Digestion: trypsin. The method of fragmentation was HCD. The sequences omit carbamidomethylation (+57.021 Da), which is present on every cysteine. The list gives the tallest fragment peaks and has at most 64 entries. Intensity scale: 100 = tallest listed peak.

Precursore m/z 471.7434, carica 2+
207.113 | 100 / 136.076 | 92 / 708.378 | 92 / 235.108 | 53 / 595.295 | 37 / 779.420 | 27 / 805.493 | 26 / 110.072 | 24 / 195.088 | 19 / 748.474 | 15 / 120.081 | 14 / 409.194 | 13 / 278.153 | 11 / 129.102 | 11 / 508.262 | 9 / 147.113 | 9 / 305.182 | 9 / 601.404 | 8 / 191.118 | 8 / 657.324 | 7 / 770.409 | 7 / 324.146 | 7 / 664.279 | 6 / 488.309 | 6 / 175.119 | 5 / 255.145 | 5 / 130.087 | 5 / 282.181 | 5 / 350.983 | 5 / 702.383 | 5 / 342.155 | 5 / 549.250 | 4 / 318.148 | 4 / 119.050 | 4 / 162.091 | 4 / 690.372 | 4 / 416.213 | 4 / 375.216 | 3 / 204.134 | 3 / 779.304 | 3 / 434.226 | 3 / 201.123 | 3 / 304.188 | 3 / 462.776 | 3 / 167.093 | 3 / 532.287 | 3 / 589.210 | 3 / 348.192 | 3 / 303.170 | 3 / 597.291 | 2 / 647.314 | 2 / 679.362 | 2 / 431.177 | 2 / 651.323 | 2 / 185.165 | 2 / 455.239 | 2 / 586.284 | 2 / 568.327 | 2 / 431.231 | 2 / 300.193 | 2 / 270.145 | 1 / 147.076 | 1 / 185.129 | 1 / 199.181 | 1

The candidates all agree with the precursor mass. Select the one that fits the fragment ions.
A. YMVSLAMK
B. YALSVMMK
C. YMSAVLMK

Candidate B, YALSVMMK. Ion types: b and y; matched: 3 for A, 9 for B and 3 for C.

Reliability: very high, 99%
Interpreted peaks: y1-H2O 129.102 | y1-NH3 130.087 | imm(Y) 136.076 | y1 147.113 | internal-AL 185.129 | internal-LS 201.123 | a2 207.113 | b2 235.108 | y2 278.153 | internal-LSV-H2O 282.181 | internal-LSV 300.193 | internal-SVM 318.148 | b3 348.192 | y3 409.194 | internal-LSVM 431.231 | y4 508.262 | y5 595.295 | y6-H2O 690.372 | y6 708.378 | y7 779.420